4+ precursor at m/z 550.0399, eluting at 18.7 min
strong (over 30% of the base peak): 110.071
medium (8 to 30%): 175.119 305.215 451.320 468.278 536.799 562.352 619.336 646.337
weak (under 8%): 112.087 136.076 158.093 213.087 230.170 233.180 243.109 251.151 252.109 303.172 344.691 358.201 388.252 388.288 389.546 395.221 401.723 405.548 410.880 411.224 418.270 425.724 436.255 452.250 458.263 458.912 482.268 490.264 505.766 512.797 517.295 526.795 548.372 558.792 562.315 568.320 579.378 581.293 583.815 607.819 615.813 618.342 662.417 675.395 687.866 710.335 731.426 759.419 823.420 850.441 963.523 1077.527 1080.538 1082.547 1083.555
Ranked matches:
- (+304.21)-RMEELHNQEM(+15.99)QK(+304.21), probability 50%
- (+304.21)-M(+15.99)EELHNQEMQK(+304.21)R, probability 10%
The evidence is split between these peptides.
Observed mass: 2196.130 Da
Annotated peaks for the leading candidate:
110.071 → imm H
112.087 → imm R-NH3
243.109 → internal NQ
251.151 → internal LH
252.109 → internal HN
305.215 → whole tag
405.548 → b7+++
425.724 → b4++
451.320 → y1
482.268 → b5++
562.352 → y2-NH3
579.378 → y2
607.819 → b7++
662.417 → y3-CH4SO
850.441 → b4
963.523 → b5
1080.538 → y6-NH3
1083.555 → b6-NH3

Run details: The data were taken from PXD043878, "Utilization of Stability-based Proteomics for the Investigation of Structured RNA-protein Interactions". Sample origin: Homo sapiens. Sample conditions: strain: LNCaP; material: nuclear lysate. Cleavage enzyme: trypsin. The measurements used Orbitrap Exploris 480 as the mass spectrometer and HCD for fragmentation.